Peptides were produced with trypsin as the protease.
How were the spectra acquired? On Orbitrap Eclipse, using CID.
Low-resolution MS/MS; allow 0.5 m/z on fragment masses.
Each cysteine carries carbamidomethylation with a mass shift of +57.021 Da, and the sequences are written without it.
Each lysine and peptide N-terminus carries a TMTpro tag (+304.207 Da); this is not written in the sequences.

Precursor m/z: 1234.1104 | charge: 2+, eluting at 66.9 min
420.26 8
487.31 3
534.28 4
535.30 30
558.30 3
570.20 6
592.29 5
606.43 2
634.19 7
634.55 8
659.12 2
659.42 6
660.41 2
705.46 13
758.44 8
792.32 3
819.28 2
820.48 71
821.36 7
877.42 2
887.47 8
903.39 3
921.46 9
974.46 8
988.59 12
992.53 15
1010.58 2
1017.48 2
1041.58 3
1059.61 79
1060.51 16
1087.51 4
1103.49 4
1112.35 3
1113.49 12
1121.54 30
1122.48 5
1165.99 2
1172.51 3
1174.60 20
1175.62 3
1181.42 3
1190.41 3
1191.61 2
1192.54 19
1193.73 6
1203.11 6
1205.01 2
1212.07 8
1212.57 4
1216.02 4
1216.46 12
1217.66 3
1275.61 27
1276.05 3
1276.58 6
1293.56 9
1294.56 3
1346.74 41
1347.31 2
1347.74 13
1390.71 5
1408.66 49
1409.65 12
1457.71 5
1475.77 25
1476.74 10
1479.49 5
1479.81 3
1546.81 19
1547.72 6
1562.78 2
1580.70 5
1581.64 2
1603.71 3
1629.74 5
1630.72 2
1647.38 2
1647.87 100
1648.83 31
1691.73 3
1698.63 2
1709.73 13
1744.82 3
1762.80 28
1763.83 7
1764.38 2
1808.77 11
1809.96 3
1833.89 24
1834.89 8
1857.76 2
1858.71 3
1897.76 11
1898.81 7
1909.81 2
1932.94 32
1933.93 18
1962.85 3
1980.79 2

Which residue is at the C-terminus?
R, arginine.

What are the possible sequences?
DDVADTAEATDATEVTAAGIAR
Match confidence: 99%

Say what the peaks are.
y_5 (487.31); y_6 (558.30); y_7 (659.42); y_8 (758.44); y_9 (887.47); y_10 (988.59); y_11 (1059.61); y_14 (1346.74); y_15 (1475.77); y_16 (1546.81); y_17 (1647.87); y_18 (1762.80); y_19 (1833.89); y_20 (1932.94); b_1 (420.26); b_2 (535.30); b_3 (634.55); b_4 (705.46); b_5 (820.48); b_6 (921.46); b_7 (992.53); b_8 (1121.54); b_9 (1192.54); b_10 (1293.56); b_11 (1408.66); b_12 (1479.81); b_13 (1580.70); b_14 (1709.73); b_15 (1808.77); b_16 (1909.81); y_11-H2O (1041.58); y_15-H2O (1457.71); y_17-H2O (1629.74); y_18-H2O (1744.82); b_6-H2O (903.39); b_7-H2O (974.46); b_8-H2O (1103.49); b_11-H2O (1390.71); b_13-H2O (1562.78); b_14-H2O (1691.73); b_17-H2O (1962.85); a_3 (606.43); y_12 or b_9-H2O (1174.60); b_10-H2O or y_13 (1275.61); y_7 13C (660.41); b_5 13C (821.36); y_11 13C (1060.51); b_8 13C (1122.48); b_9 13C (1193.73); b_10 13C (1294.56); b_11 13C (1409.65); y_15 13C (1476.74); y_16 13C (1547.72); b_13 13C (1581.64); y_17-H2O 13C (1630.72); y_17 13C (1648.83); y_18 13C (1763.83); b_15 13C (1809.96); y_19 13C (1834.89); y_20 13C (1933.93)

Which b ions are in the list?
b1, b2, b3, b4, b5, b6, b7, b8, b9, b10, b11, b12, b13, b14, b15 and b16.